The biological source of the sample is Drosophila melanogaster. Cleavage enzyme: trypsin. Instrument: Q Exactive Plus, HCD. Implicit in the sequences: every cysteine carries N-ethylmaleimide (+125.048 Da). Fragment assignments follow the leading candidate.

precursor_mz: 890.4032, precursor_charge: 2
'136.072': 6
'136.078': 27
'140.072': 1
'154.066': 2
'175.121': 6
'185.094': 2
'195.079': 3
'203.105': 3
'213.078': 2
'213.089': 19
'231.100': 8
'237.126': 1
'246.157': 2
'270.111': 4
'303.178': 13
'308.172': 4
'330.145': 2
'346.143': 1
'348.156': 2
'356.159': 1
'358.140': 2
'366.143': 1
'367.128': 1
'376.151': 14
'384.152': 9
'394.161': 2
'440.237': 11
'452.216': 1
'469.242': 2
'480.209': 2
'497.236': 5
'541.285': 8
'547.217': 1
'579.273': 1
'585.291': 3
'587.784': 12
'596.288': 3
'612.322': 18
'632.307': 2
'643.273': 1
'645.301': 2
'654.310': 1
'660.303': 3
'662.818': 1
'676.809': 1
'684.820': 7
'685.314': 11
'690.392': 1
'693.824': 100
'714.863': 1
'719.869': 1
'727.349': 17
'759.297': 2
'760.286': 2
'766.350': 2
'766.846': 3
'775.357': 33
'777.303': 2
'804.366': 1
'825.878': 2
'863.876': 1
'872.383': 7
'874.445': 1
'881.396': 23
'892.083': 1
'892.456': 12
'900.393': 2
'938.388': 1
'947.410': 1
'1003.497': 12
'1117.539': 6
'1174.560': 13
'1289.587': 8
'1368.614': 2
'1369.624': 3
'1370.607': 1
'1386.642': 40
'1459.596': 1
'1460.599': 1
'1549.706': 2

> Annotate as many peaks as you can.
* 175.12 = y1 +R
* 246.16 = y2 +A
* 303.18 = y3 +G
* 440.24 = y4 +H
* 541.29 = y5 +T
* 612.32 = y6 +A
* 727.35 = y7 +D
* 1003.50 = y9 +LY
* 1117.54 = y10 +N
* 1174.56 = y11 +G
* 587.78 = y11 2+
* 1289.59 = y12 +D
* 645.30 = y12 2+
* 1386.64 = y13 +P
* 693.82 = y13 2+
* 1549.71 = y14 +Y
* 775.36 = y14 2+
* 825.88 = y15 2+ +T
* 231.10 = b2 +ET
* 394.16 = b3 +Y
* 777.30 = b7
* 579.27 = y11-NH3 2+
* 1369.62 = y13-NH3
* 684.82 = y13-H2O 2+
* 685.31 = y13-NH3 2+
* 766.35 = y14-H2O 2+
* 766.85 = y14-NH3 2+
* 213.09 = b2-H2O
* 376.15 = b3-H2O
* 759.30 = b7-H2O
* 760.29 = b7-NH3
* 872.38 = b8-H2O
* 1460.60 = b13-NH3
* 203.11 = a2
* 881.40 = precursor-H2O 2+
* 270.11 = internal-PDG
* 384.15 = internal-PDGN
* 497.24 = internal-PDGNL
* 660.30 = internal-PDGNLY
* 136.08 = imm Y

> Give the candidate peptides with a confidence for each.
- ETYPDGNLYDATHGAR: 0.99

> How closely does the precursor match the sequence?
Error +3.3 ppm vs. calculated m/z 890.4003.